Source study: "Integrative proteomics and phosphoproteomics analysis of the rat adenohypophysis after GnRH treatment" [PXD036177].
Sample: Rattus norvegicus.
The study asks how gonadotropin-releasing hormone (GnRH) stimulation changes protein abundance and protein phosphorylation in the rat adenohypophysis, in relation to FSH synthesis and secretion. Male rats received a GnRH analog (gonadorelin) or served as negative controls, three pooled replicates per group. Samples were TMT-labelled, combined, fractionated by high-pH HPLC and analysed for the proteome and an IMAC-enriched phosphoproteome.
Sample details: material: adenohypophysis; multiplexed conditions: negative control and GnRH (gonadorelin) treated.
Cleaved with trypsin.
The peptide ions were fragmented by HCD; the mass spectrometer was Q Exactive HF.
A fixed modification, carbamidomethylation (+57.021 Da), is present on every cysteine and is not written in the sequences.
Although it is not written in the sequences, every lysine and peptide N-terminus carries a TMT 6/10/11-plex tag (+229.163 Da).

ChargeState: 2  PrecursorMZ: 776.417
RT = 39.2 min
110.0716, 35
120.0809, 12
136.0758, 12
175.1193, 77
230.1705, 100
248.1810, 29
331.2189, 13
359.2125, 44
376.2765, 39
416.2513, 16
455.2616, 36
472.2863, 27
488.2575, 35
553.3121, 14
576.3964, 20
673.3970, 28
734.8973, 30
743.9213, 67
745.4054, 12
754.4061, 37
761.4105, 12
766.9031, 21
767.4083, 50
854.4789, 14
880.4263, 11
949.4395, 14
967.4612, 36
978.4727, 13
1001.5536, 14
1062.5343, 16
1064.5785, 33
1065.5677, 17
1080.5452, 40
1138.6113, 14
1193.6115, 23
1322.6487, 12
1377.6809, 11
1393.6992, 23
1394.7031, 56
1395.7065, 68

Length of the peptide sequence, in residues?
12 residues.

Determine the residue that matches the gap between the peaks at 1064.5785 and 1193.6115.
Gap 129.0330: glutamate (E), residue mass 129.0426.

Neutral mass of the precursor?
1550.819 Da, calculated as (m/z − 1.00728) × 2.

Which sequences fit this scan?
EEGSTFSLPTVR (99%)

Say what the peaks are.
[(230.1705, "tag ion"), (175.1193, "y1+"), (767.4083, "parent-H2O++"), (359.2125, "b1+"), (1080.5452, "b8+"), (455.2616, "y4-NH3+"), (967.4612, "b7+"), (488.2575, "b2+"), (1064.5785, "y10+"), (472.2863, "y4+"), (1193.6115, "y11+"), (1062.5343, "b8-H2O+"), (949.4395, "b7-H2O+"), (331.2189, "a1+"), (120.0809, "F immonium"), (880.4263, "b6+")]

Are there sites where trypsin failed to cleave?
Count: 0.

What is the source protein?
Zinc phosphodiesterase ELAC protein 2 (Elac2, Q8CGS5), residues 406 to 417.